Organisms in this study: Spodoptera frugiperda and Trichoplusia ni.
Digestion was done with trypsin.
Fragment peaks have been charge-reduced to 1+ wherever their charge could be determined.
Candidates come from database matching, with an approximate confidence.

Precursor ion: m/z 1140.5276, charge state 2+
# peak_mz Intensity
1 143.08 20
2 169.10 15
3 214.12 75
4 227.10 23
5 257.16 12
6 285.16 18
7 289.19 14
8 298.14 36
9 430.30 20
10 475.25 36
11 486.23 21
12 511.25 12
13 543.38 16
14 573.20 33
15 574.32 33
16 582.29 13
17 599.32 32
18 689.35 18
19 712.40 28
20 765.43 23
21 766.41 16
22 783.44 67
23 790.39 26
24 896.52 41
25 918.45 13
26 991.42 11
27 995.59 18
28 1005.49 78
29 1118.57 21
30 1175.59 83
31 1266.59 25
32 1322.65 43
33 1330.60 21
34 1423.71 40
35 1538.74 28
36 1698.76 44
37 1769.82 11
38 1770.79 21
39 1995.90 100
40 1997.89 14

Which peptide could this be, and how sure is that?
1. AAAAPEAC(cam)DTFGLSQTDVGEAAK, 99%

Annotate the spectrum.
1995.90 = y19; 1175.59 = y12; 1005.49 = y10; 214.12 = b3; 1698.76 = y16; 1322.65 = y13; 1423.71 = y14; 298.14 = internal APE; 475.25 = y5; 573.20 = internal PEAC(cam)D; 574.32 = y6; 1538.74 = y15; 790.39 = y8; 227.10 = internal PE; 1118.57 = y11; 143.08 = b2; 689.35 = y7; 285.16 = b4; 169.10 = internal AP; 289.19 = y3; 582.29 = b7; 918.45 = y9; 511.25 = b6; 257.16 = a4; 1769.82 = y17

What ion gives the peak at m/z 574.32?
Assignment for m/z 574.32: y6, i.e. the last 6 residues (VGEAAK), charge 1+.

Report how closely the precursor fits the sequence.
The expected m/z is 1140.5261, making the error +1.3 ppm.

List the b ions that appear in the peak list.
b2, b3, b4, b6 and b7.